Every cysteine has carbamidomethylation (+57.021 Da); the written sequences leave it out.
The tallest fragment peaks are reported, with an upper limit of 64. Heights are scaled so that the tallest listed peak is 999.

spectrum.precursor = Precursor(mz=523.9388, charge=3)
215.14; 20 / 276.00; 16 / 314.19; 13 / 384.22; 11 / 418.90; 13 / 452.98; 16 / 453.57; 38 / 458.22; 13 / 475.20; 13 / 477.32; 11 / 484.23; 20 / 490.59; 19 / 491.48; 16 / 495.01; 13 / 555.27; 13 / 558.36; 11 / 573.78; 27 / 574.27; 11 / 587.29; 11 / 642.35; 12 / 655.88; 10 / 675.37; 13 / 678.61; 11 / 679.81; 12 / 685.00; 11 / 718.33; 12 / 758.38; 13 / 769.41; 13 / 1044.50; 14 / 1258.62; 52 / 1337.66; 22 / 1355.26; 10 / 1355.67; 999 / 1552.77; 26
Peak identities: 484.23 (y4); 555.27 (y5); 769.41 (y6); 1355.67 (y11); 215.14 (b2); 1258.62 (b11); 1337.66 (y11-H2O); 587.29 (int(PLNFD))
Candidate: TLPLNFDK[hydroxyisobutyryl]AGDHR (prob. 0.40)

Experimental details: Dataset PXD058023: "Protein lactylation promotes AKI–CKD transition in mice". The biological material was derived from Mus musculus. Experimental condition: material: kidney. Proteins were cut into peptides with trypsin. Instrument | timsTOF Pro. The software merged each recognised isotope cluster into one peak at charge 1.